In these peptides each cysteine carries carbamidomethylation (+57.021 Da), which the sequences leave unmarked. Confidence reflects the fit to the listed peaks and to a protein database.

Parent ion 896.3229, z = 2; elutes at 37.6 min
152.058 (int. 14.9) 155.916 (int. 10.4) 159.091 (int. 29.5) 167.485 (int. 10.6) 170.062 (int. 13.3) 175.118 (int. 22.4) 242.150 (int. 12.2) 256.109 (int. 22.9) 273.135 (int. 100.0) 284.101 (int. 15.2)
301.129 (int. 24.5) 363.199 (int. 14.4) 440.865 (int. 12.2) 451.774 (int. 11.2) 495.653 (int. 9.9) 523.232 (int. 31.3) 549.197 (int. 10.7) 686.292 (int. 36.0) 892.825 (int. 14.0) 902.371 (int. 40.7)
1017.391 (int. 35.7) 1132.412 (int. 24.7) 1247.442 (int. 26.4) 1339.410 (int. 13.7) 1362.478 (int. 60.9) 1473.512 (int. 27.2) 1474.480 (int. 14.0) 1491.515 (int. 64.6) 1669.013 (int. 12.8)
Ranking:
1. NWEDDDDSEYCSTR (confident)
Modified residues: only the fixed ones
Chemical formula: C71H98N20O33S
Intensity explained: 77%
Bond coverage: 10 of 13
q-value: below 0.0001
Neutral mass: 1790.631 Da
Explained peaks: y1 = 175.118 | y3 = 363.199 | y4 = 523.232 | y5 = 686.292 | y7 = 902.371 | y8 = 1017.391 | y9 = 1132.412 | y10 = 1247.442 | y11 = 1362.478 | y12 = 1491.515 | b2 = 301.129 | y12-H2O = 1473.512 | y12-NH3 = 1474.480 | b2-NH3 = 284.101 | a2 = 273.135 | immonium W = 159.091

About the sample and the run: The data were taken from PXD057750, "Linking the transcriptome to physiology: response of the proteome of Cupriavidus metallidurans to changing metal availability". This sample is of Cupriavidus metallidurans CH34 origin. Cupriavidus metallidurans CH34 and its plasmid-free derivative AE104 were challenged with a toxic metal mix or starved of metals with EDTA and compared with untreated controls. Label-free bottom-up proteomics measured the proteome changes after 3 hours (1.5 cell duplications), in soluble and membrane fractions. Experimental condition: medium: Tris-buffered mineral salt medium with sodium gluconate. Digestion protease: trypsin. Data were collected with HCD fragmentation on Orbitrap Exploris 480.